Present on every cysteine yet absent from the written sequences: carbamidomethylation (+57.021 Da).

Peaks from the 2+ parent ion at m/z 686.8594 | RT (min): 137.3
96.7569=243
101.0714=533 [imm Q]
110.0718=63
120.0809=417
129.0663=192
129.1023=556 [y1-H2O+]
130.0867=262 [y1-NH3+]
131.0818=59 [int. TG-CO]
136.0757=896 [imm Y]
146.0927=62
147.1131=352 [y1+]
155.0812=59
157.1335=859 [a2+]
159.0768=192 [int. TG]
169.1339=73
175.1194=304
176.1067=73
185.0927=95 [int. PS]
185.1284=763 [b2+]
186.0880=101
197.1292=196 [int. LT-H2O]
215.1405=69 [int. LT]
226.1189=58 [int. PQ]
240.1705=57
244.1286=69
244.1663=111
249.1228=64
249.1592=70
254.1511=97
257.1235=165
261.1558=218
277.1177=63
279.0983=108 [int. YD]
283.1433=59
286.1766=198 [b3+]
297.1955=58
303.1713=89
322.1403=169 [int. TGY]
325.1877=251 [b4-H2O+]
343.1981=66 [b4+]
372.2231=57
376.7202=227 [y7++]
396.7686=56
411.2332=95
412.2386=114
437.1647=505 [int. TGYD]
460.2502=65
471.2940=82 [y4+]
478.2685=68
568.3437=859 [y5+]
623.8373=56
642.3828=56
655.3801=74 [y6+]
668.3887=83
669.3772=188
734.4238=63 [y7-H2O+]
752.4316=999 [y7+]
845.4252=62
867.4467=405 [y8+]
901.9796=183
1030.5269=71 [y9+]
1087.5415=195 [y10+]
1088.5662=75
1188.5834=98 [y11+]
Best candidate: ALTGYDPSPPQVK
Assignment confidence: very strong
Chemical formula: C62H97N15O20 | Order taken from the database: A1-L2, P10-V12

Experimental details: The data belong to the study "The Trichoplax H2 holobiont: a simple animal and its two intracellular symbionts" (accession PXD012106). Sample species: Trichoplax sp. H2. Conditions of this sample: material: whole animals. The digest was prepared with trypsin. Instrument: Q Exactive; fragmentation: HCD.